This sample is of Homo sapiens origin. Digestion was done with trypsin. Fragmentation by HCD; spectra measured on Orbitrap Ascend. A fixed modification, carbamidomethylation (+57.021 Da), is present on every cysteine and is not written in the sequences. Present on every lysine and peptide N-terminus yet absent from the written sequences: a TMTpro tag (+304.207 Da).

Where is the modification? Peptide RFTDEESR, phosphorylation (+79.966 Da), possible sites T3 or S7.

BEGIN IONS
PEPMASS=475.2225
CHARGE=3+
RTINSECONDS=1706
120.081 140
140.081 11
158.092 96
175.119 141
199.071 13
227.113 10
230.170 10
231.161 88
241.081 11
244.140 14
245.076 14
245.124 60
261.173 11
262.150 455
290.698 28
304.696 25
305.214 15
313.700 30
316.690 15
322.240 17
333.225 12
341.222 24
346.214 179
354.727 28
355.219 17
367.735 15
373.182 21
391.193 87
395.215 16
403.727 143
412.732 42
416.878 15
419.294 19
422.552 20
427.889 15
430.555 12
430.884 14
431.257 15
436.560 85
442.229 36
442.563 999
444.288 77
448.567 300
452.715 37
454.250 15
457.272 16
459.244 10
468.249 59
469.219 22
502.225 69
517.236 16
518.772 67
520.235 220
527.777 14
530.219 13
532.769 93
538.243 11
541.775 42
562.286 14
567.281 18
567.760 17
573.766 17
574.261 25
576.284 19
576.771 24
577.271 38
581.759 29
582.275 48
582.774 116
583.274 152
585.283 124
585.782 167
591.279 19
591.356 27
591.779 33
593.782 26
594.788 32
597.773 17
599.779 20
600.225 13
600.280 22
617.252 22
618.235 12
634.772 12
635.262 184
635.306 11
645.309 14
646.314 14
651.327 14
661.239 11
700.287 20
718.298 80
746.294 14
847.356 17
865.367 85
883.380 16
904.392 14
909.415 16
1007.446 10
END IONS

The modification sits at T3, so the peptide is RFT[Phospho]DEESR. The modification must be on T3, not on S7, to fit y2 at 262.150, y4 at 520.235 and y5 at 635.262.

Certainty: confident, 99%
Ion assignments: 175.119 y1, 262.150 y2, 391.193 y3, 520.235 y4, 635.262 y5, 231.161 b1++, 304.696 b2++, 452.715 b4++, 517.236 b5++, 581.759 b6++, 158.092 y1-NH3, 244.140 y2-H2O, 245.124 y2-NH3, 373.182 y3-H2O, 502.225 y4-H2O, 617.252 y5-H2O, 618.235 y5-NH3, 718.298 y6-H3PO4, 865.367 y7-H3PO4, 591.356 b2-NH3, 346.214 b3-H3PO4++, 403.727 b4-H3PO4++, 468.249 b5-H3PO4++, 532.769 b6-H3PO4++, 576.284 b7-H3PO4++, 442.563 parent-H3PO4+++, 469.219 parent-H2O+++, 245.076 internal DE, 120.081 F immonium, 305.214 whole tag